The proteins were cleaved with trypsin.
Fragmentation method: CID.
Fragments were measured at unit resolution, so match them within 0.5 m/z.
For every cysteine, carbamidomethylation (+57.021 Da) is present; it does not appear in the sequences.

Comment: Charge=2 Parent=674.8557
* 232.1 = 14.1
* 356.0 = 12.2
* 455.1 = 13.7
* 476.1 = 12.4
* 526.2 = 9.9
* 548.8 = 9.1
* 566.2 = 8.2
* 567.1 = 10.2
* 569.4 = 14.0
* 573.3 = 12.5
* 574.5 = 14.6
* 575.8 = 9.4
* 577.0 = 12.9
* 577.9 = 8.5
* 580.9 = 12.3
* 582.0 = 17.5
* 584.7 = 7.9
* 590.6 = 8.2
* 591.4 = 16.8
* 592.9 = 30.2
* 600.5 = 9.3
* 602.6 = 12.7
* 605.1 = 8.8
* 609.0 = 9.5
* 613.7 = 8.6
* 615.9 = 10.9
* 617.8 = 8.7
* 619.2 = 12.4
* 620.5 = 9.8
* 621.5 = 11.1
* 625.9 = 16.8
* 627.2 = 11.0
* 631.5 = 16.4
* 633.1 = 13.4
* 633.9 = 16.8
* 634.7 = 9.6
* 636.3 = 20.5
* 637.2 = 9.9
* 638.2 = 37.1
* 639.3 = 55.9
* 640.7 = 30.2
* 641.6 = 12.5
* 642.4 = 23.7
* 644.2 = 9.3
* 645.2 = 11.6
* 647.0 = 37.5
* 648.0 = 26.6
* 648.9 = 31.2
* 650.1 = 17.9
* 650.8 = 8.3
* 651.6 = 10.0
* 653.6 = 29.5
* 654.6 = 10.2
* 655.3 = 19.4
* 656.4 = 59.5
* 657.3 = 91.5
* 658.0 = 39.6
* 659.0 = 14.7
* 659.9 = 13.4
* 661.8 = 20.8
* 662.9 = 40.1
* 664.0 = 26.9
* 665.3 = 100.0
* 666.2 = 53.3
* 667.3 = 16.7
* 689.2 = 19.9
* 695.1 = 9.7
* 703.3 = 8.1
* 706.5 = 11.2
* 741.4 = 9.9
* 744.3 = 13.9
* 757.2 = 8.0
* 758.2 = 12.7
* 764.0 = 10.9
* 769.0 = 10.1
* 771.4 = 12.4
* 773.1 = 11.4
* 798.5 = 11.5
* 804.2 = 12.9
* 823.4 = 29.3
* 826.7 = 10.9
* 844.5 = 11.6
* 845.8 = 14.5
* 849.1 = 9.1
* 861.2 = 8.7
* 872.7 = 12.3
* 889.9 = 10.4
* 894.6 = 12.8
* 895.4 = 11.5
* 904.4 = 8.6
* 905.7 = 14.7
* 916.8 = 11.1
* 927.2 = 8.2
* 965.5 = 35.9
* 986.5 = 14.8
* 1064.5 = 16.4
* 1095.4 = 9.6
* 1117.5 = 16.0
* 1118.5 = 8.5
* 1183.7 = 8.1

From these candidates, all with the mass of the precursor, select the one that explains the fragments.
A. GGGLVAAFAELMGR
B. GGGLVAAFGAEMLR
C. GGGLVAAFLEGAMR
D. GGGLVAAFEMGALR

Selected: A, GGGLVAAFAELMGR. How many b and y ions does each candidate match? 13 for A, 9 for B, 7 for C and 7 for D.

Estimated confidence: very strong
Fragment assignments:
- 232.1: y2+
- 455.1: b6+
- 476.1: y4+
- 526.2: b7+
- 605.1: y5+
- 655.3: b8-H2O+
- 744.3: b9+
- 823.4: y7+
- 894.6: y8+
- 965.5: y9+
- 986.5: b11+
- 1064.5: y10+
- 1117.5: b12+
- 1118.5: b12+ M+1